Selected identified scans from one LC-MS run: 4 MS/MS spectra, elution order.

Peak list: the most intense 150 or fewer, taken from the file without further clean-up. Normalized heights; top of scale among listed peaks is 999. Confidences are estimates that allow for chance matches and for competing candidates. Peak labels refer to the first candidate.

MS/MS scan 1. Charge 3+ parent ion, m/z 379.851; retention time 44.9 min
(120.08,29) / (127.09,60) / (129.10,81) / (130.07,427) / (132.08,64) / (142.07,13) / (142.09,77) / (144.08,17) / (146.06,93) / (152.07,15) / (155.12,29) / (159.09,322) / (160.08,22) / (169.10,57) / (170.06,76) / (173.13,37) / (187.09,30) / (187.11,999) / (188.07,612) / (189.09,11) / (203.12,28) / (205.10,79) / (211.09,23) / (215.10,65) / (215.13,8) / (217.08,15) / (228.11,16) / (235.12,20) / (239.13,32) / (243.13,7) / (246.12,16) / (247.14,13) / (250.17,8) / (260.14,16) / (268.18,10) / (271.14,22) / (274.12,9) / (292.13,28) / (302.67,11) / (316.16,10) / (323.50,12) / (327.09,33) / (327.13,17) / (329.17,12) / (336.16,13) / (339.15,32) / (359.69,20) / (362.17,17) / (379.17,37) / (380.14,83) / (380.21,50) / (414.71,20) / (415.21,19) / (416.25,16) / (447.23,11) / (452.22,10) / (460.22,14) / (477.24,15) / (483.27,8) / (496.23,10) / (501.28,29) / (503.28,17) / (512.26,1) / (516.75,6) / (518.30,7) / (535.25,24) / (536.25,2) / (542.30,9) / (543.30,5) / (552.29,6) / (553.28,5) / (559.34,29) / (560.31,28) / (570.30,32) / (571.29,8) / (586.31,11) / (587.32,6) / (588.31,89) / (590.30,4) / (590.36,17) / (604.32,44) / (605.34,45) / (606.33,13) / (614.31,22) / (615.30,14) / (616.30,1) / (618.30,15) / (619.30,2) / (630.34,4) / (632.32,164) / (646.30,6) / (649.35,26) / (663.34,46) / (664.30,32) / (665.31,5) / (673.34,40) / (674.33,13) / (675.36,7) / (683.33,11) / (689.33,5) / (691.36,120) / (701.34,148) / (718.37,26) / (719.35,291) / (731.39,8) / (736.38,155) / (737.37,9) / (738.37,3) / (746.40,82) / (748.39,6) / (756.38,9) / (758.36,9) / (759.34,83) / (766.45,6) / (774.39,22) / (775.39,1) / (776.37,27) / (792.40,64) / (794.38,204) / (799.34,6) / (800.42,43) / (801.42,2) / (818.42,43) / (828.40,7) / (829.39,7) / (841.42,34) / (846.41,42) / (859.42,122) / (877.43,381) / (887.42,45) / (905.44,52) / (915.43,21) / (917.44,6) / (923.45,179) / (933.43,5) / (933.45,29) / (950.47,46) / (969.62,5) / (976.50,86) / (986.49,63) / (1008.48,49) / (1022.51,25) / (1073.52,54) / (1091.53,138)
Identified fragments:
205.10  y1 +W
292.13  y2 +S
792.40  y6
923.45  y7 +M
1022.51  y8 +V
215.10  b2 +DV
630.34  b5 +MKR
846.41  b7 +SE
933.45  b8 +S
187.09  y1-H2O
274.12  y2-H2O
646.30  y5-H2O
774.39  y6-H2O
905.44  y7-H2O
828.40  b7-H2O
829.39  b7-NH3
414.71  b7-H2O^2
915.43  b8-H2O
187.11  a2
818.42  a7
416.25  MKR internal
460.22  RSES internal
501.28  KRSE internal
503.28  MKRS internal
159.09  immonium W
415.21  b7-H2O^2 isotope
775.39  y6-H2O isotope
Assignment: DVMKRSESW
Est. probability: 0.99
Competing matches: none
PTMs: none
Calculated mass: 1136.5284 Da
Protein match: E3 ubiquitin-protein ligase TRIM22 (TRIM22, Q8IYM9)
Order not shown by the fragments: K4-R5, S6-E7

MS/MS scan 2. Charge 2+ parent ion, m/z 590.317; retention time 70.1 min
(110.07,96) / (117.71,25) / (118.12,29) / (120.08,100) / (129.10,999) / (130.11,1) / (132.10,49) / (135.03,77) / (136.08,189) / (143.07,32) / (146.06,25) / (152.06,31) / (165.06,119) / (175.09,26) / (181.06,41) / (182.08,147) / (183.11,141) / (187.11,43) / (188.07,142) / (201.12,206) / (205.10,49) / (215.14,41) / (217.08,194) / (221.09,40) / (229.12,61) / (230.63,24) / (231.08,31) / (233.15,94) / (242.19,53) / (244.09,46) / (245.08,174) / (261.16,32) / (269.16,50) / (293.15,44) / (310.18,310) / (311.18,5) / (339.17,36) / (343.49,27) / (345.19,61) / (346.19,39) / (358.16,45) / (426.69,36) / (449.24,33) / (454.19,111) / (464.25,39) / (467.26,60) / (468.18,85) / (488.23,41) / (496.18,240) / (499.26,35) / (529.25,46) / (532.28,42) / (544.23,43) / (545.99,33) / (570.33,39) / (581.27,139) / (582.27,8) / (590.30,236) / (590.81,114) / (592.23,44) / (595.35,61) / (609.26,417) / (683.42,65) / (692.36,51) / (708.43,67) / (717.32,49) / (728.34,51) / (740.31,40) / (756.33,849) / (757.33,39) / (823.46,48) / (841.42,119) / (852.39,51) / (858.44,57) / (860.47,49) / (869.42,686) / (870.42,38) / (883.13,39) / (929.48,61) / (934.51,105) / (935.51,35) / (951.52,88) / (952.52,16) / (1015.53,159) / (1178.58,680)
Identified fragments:
132.10  y1 +L
233.15  y2 +T
467.26  y4 +YA
595.35  y5 +K
708.43  y6 +L
823.46  y7 +D
951.52  y8 +Q
229.12  b2 +EV
215.14  y2-H2O
449.24  y4-H2O
339.17  b3-H2O
454.19  b4-H2O
858.44  b7-H2O
929.48  b8-H2O
201.12  a2
136.08  immonium Y
Assignment: EVQDLKYATL
Est. probability: 0.90
Competing matches: none
PTMs: none
Calculated mass: 1178.6183 Da
Protein match: Cytoplasmic dynein 1 heavy chain 1 (DYNC1H1, Q14204)
Order not shown by the fragments: E1-V2, Y7-A8
Apparently also in the isolation window: DENHLFIKY [z=2] - y1 182.08, b2 245.08, y2 310.18, b4 496.18, y4 570.33, b5 609.26, y5 683.42, b6 756.33, b7 869.42

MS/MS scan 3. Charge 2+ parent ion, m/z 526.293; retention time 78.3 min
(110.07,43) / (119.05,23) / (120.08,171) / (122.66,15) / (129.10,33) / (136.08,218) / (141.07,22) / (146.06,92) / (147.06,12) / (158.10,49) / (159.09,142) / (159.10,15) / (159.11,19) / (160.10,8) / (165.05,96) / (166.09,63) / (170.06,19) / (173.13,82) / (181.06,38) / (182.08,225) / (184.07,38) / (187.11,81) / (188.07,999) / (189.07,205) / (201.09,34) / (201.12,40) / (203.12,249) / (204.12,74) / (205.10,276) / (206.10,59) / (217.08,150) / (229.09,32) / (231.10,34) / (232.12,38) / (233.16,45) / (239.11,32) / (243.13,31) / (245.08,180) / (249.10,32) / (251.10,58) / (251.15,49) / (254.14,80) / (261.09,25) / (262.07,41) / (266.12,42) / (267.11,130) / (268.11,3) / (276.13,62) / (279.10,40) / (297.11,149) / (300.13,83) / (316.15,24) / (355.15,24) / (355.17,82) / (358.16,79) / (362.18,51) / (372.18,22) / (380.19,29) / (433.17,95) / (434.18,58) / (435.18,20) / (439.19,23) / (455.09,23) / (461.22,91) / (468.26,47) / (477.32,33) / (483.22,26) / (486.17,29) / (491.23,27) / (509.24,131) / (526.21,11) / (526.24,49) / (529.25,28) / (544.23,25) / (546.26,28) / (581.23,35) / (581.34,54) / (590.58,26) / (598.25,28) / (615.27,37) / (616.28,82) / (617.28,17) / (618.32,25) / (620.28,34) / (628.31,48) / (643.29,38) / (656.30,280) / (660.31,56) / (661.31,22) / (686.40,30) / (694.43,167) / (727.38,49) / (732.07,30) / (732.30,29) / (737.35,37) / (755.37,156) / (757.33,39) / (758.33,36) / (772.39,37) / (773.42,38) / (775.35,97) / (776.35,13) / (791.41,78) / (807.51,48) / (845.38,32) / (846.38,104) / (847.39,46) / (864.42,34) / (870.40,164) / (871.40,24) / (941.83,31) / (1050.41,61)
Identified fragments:
355.17  y3 +HQA
468.26  y4 +L
581.34  y5 +L
694.43  y6 +L
807.51  y7 +I
245.08  b2 +DE
358.16  b3 +I
201.09  y2-NH3
217.08  a2
110.07  immonium H
Assignment: DEILLLHQA
Est. probability: 0.90
Competing matches: none
PTMs: none
Calculated mass: 1050.5710 Da
Protein match: Sarcolemmal membrane-associated protein (SLMAP, Q14BN4)
Order not shown by the fragments: D1-E2, H7-A9

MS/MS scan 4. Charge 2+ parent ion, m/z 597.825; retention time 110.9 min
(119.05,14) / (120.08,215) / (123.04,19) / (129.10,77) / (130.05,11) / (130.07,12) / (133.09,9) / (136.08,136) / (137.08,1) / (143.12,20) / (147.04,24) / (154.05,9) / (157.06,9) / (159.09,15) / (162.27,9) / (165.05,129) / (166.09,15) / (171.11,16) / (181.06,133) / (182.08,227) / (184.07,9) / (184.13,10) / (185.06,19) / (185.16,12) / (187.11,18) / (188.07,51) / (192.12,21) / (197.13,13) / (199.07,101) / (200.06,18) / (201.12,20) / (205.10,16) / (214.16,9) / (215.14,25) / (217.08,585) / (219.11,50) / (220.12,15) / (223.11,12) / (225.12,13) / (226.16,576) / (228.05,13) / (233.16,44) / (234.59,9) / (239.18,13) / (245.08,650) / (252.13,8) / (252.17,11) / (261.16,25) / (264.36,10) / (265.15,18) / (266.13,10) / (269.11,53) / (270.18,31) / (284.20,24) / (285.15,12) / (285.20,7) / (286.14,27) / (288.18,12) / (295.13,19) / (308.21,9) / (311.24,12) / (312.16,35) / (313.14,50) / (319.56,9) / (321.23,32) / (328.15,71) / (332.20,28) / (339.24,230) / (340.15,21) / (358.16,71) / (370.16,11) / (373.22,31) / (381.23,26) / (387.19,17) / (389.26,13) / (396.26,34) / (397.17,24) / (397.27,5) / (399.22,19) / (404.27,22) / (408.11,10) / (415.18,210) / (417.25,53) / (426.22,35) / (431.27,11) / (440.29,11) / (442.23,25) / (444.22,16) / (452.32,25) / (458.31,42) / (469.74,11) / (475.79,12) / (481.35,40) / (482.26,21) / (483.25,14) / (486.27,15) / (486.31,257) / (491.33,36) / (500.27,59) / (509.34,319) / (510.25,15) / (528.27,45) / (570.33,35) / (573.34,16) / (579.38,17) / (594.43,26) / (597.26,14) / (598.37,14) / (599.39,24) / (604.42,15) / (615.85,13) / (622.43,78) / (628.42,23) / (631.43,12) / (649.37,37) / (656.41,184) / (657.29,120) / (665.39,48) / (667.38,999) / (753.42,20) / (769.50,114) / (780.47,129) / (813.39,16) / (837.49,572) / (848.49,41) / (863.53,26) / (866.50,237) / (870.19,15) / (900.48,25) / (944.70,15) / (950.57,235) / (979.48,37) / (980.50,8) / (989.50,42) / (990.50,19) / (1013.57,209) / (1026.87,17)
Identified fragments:
182.08  y1 +Y
442.23  y3 +IF
570.33  y4 +K
667.38  y5 +P
780.47  y6 +L
837.49  y7 +G
950.57  y8 +I
475.79  y8^2
245.08  b2 +DE
358.16  b3 +I
415.18  b4 +G
528.27  b5 +L
753.42  b7 +PK
866.50  b8 +I
1013.57  b9 +F
340.15  b3-H2O
397.17  b4-H2O
510.25  b5-H2O
848.49  b8-H2O
217.08  a2
387.19  a4
500.27  a5
143.12  IG-CO internal
171.11  IG internal
226.16  PK internal
233.16  IF-CO internal
261.16  IF internal
284.20  IGL internal
339.24  LPK internal
389.26  KIF internal
396.26  GLPK internal
452.32  LPKI internal
486.31  PKIF internal
120.08  immonium F
136.08  immonium Y
137.08  immonium Y isotope
285.20  IGL internal isotope
397.27  GLPK internal isotope
Assignment: DEIGLPKIFY
Est. probability: 0.99
Competing matches: none
PTMs: none
Calculated mass: 1193.6332 Da
Protein match: Ras GTPase-activating-like protein IQGAP1 (IQGAP1, P46940)
Order not shown by the fragments: D1-E2

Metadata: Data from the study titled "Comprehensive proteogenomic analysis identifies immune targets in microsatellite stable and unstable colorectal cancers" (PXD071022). The sample material stems from Homo sapiens. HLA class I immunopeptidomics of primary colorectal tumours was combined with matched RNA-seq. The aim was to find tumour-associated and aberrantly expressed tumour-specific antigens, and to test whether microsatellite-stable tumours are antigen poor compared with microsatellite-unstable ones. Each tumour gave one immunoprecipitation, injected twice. Conditions of this sample: material: primary tumor tissue (large intestine); clinical group: colorectal adenocarcinoma; extract: HLA class I peptides (W6/32 immunoprecipitation). These peptides were analyzed without prior protease digestion. Spectra from Orbitrap Ascend.